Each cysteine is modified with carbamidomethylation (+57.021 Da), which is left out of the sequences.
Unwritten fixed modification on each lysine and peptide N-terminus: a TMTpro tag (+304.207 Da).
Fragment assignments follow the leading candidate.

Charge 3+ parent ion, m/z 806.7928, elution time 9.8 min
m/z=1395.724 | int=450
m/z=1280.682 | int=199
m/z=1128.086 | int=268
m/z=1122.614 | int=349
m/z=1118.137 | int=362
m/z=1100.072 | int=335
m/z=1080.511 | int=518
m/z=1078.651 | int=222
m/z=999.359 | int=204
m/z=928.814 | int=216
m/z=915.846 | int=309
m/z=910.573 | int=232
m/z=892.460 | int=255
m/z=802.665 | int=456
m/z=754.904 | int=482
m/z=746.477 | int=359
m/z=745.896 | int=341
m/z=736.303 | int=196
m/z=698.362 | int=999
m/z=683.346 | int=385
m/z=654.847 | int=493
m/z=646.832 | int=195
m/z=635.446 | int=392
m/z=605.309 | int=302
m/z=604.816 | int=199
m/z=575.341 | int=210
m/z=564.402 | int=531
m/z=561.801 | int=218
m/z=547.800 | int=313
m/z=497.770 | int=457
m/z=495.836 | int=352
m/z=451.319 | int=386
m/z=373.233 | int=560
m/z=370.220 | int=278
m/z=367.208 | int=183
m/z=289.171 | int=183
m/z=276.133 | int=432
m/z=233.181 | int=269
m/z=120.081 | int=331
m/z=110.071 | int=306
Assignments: y1 at 451.319, y2 at 564.402, y3 at 635.446, y5 at 910.573, b6^2 at 497.770, b7^2 at 561.801, b8^2 at 605.309, b9^2 at 654.847, b10 at 1395.724, b10^2 at 698.362, b11^2 at 754.904, b13^2 at 892.460, y4-NH3 at 746.477, b11-H2O^2 at 745.896, internal-FQ at 276.133, F immonium at 120.081
Potential peptides: {"RDPYTGQSVSLFQALK": "high"}
Modified residues: only the fixed ones
Chemical formula: C97[13C]14H178N24[15N]4O31
Precursor mass error: +0.1 ppm
Bond coverage: 9 of 15
Protein: Plectin (PLEC, Q15149)
Protein positions: 3243-3258
Taxon: Homo sapiens

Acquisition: The material is from Homo sapiens. Urea lysis, LysC/trypsin digestion, HLB desalting, TMT labelling with a pooled internal standard per batch, high-pH reversed-phase offline fractionation, nano C18 180-min gradient, data-dependent HCD MS/MS on Orbitrap Astral. Experimental condition: run type: fraction series; material: spinal cord tissue; extract: high-pH reversed-phase peptide fraction; fraction: 25. Proteins were subjected to digestion with trypsin. Mass spectrometer: Orbitrap Astral. Fragmentation method: HCD.